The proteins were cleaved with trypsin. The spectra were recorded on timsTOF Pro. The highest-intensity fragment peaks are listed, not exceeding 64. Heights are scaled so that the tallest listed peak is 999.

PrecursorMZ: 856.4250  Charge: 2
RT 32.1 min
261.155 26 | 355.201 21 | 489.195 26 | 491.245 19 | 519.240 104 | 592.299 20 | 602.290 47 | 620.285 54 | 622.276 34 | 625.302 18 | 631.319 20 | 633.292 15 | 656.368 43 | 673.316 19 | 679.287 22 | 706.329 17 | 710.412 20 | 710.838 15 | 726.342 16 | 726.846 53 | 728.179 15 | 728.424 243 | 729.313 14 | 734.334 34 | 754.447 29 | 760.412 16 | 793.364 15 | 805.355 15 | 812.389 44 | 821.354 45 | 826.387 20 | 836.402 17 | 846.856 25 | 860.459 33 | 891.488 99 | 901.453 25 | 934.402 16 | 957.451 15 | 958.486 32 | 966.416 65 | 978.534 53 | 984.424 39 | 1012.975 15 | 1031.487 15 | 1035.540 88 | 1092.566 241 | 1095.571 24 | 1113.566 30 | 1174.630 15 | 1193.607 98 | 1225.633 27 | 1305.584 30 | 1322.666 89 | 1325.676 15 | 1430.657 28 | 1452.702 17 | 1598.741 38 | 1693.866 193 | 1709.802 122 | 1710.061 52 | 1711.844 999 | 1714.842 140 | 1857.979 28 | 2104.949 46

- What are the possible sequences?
  LFEETGGSYPELITR (prob. 99%)

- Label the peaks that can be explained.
  1711.844 p; 728.424 y6; 1092.566 y10; 519.240 b4; 891.488 y7; 1193.607 y11; 1322.666 y12; 1035.540 y9; 966.416 b9-H2O; 620.285 b5; 978.534 y8; 602.290 b5-H2O; 821.354 b8; 984.424 b9; 1598.741 y14; 734.334 b7; 1305.584 b12-H2O; 261.155 b2; 710.412 y6-H2O; 491.245 a4; 726.342 y13++; 793.364 a8

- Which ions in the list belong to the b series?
  b2, b4, b5, b7, b8 and b9.

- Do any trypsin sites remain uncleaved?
  Missed sites: 0.